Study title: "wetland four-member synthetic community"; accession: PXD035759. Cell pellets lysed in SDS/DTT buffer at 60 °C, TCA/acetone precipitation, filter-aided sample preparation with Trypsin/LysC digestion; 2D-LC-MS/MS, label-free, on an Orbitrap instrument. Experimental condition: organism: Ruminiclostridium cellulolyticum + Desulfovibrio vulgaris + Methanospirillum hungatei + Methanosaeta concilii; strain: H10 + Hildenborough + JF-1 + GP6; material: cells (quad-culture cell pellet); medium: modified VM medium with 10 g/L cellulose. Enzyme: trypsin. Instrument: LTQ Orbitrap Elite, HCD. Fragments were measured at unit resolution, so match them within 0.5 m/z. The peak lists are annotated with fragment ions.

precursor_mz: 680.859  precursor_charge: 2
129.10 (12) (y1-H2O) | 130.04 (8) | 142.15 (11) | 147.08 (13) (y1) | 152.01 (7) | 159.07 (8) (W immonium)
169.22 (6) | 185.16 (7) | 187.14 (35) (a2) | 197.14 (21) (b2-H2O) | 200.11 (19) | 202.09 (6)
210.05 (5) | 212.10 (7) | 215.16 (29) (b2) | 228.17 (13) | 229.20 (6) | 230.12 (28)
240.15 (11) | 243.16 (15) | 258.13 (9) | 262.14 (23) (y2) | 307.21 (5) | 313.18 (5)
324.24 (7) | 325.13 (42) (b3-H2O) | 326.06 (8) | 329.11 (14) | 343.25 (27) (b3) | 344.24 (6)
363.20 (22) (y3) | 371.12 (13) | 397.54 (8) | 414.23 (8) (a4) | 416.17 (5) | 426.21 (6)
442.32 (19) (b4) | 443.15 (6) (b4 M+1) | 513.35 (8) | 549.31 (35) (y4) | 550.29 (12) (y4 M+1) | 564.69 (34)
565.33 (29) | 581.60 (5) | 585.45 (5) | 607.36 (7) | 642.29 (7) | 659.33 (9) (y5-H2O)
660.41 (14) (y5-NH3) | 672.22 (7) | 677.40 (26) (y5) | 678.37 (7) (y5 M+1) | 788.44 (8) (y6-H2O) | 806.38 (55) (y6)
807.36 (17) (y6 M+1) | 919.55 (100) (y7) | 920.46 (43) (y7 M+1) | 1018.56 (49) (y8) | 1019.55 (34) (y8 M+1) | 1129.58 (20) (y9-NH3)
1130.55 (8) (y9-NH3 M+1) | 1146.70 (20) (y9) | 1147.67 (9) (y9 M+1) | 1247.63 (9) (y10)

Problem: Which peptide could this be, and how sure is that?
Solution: LTQVLEQWTDK, probability 99%

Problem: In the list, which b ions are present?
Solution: b2, b3 and b4.

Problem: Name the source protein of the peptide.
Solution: Diaminopimelate decarboxylase (lysA, B8I697, Ruminiclostridium cellulolyticum), residues 251 to 261.